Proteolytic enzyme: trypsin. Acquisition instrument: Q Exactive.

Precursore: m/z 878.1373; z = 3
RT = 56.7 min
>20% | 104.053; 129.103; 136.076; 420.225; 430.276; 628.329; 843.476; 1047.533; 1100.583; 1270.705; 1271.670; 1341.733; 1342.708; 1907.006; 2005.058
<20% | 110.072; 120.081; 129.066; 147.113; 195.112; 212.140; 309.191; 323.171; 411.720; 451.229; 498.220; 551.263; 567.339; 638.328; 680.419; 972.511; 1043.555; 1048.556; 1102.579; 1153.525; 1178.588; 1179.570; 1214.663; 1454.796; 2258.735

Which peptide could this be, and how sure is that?
KEEIQPPPQMIAGIGAEYIHGVVR
Conf.: very strong, 99%

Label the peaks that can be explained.
430.276 y4; 567.339 y5; 680.419 y6; 843.476 y7; 972.511 y8; 1043.555 y9; 1100.583 y10; 1270.705 y12; 1341.733 y13; 1454.796 y14; 2005.058 y19; 628.329 b5; 411.720 b7++; 1047.533 b9; 1178.588 b10; 129.066 internal-AG; 195.112 internal-PP; 323.171 internal-QPP; 420.225 internal-QPPP; 551.263 internal-PPPQM; 638.328 internal-PPQMIA; 104.053 immonium M; 110.072 immonium H; 136.076 immonium Y